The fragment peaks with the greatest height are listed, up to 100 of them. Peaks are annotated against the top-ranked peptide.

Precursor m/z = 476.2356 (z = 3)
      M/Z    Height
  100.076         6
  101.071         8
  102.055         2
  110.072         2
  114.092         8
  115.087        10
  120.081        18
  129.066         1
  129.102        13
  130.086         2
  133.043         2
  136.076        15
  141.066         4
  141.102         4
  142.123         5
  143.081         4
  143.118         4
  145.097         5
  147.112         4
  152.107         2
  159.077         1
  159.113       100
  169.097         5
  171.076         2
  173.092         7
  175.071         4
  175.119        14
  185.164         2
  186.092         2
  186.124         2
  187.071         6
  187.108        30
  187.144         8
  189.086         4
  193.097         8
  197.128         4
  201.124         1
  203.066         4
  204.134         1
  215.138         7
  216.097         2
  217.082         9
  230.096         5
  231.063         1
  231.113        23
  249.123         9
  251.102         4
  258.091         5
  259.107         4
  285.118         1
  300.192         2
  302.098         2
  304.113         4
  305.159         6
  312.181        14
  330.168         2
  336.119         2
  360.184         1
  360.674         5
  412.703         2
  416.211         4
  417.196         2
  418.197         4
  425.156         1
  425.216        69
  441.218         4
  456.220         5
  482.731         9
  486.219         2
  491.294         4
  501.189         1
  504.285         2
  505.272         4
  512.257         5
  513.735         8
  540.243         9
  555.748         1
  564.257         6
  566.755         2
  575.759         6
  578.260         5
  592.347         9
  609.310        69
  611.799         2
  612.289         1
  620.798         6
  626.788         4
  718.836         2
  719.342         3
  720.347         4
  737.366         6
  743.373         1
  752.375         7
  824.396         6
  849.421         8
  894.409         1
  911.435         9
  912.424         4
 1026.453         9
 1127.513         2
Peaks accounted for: {"y1 +R": 175.119, "y2 +H": 312.181, "y3 +E": 441.218, "y4 +A": 512.257, "y5 +P": 609.310, "y5^2": 305.159, "y6 +Q": 737.366, "y7 +S": 824.396, "y7^2": 412.703, "y8 +S": 911.435, "y8^2": 456.220, "y9 +D": 1026.453, "y9^2": 513.735, "y10 +T": 1127.513, "y10^2": 564.257, "y11^2 +L": 620.798, "b2 +SV": 187.108, "b3 +L": 300.192, "b12^2": 626.788, "y6-NH3": 720.347, "y6-H2O^2": 360.184, "y6-NH3^2": 360.674, "y8-NH3": 894.409, "y10-NH3^2": 555.748, "y11-H2O^2": 611.799, "y11-NH3^2": 612.289, "b2-H2O": 169.097, "a2": 159.113, "int. SS": 175.071, "int. LT-CO": 187.144, "int. TD-CO": 189.086, "int. LT-H2O": 197.128, "int. DS": 203.066, "int. LT": 215.138, "int. SQ": 216.097, "int. TD": 217.082, "int. TDS": 304.113, "int. LTD": 330.168, "int. LTDS": 417.196, "imm(Q)": 101.071, "imm(E)": 102.055, "imm(H)": 110.072}
Best candidate: SVLTDSSQPAEHR [99%]
Modified residues: none
Theoretical neutral mass: 1425.6848 Da
Error: +0.1 ppm
Matched intensity: 52%
Bond coverage: 11 of 12
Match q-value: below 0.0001
From protein: Uncharacterized protein (NEMVEDRAFT_v1g245614, A7SJ78)
Taxon: Nematostella vectensis
Order taken from the database: S1-V2

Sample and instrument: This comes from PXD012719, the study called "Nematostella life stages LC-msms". The sample is from Nematostella vectensis. The protease used was trypsin. Note that the data were acquired on Q Exactive with HCD fragmentation.